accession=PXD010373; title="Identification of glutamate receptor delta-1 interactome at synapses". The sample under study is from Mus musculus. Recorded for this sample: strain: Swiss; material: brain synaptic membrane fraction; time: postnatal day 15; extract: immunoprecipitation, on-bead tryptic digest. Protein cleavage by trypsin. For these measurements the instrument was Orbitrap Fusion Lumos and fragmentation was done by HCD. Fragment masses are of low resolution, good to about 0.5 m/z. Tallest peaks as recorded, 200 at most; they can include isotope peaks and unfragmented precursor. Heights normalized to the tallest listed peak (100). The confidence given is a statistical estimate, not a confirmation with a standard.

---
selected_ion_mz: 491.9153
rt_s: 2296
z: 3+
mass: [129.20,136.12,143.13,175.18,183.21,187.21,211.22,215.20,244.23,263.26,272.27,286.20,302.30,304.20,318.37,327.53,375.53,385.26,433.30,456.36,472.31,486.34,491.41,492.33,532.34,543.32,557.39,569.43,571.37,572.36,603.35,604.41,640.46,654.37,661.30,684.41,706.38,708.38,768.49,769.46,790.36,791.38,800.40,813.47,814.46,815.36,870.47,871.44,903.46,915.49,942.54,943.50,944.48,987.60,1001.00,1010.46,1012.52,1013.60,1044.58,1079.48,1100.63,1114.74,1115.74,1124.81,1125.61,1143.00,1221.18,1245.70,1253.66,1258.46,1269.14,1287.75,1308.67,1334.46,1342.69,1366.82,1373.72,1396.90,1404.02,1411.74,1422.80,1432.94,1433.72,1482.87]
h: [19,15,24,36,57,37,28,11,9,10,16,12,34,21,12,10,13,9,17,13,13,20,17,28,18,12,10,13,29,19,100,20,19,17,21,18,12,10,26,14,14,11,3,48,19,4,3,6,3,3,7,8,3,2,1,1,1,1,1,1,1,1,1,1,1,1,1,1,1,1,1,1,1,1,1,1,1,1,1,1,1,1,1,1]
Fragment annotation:
175.18 → y1 +R
304.20 → y2 +E
433.30 → y3 +E
532.34 → y4 +V
661.30 → y5 +E
790.36 → y6 +E
903.46 → y7 +L
472.31 → b3 +ERW
571.37 → b4 +V
684.41 → b5 +L
813.47 → b6 +E
942.54 → b7 +E
543.32 → a4
486.34 → prec-H2O^3
814.46 → b6 isotope
Top hit: ERWVLEEVEER (almost certain, 98%)
Modifications: none; Molecular formula: C64H100N18O22; Mass error: -1.3 ppm; Share of listed intensity explained: 30%; Bonds covered: 8 of 10; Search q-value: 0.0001; Organism: Mus musculus; Order not shown by the fragments: E1-W3